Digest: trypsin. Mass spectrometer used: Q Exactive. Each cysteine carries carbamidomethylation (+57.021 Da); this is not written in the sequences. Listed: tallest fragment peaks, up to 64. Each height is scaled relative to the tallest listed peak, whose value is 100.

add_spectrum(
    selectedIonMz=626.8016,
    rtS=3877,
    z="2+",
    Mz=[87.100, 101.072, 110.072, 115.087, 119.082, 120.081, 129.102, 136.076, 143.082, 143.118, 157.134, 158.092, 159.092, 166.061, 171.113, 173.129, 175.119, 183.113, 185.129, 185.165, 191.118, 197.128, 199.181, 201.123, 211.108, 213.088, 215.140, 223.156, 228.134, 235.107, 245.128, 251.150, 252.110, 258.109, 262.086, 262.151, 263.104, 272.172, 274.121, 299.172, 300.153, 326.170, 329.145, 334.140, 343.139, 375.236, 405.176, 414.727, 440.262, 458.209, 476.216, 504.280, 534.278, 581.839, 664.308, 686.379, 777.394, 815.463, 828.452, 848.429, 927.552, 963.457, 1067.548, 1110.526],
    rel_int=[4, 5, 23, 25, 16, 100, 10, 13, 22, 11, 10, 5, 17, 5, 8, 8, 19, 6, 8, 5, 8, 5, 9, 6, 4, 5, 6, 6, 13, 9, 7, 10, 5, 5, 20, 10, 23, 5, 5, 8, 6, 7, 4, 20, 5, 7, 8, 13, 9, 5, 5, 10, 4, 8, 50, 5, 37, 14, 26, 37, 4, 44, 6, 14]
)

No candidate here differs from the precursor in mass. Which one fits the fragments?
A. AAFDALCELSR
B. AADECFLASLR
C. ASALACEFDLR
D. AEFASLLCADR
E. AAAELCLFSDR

Candidate A. Ion matches (b and y): 12 for A, 5 for B, 1 for C, 2 for D and 4 for E.

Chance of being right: 0.99
Explained peaks:
m/z 120.081: F immonium
m/z 664.308: y5+
m/z 963.457: y8+
m/z 777.394: y6+
m/z 848.429: y7+
m/z 115.087: a2+
m/z 263.104: int FD
m/z 143.082: b2+
m/z 334.140: int AFD
m/z 175.119: y1+
m/z 1110.526: y9+
m/z 504.280: y4+
m/z 262.151: y2+
m/z 157.134: int AL-CO
m/z 235.107: int FD-CO
m/z 405.176: b4+
m/z 185.129: int AL
m/z 173.129: int LS-CO
m/z 245.128: y2-NH3+
m/z 375.236: y3+
m/z 183.113: int LS-H2O
m/z 201.123: int LS
m/z 458.209: b5-H2O+
m/z 274.121: int LC
m/z 476.216: b5+
m/z 158.092: y1-NH3+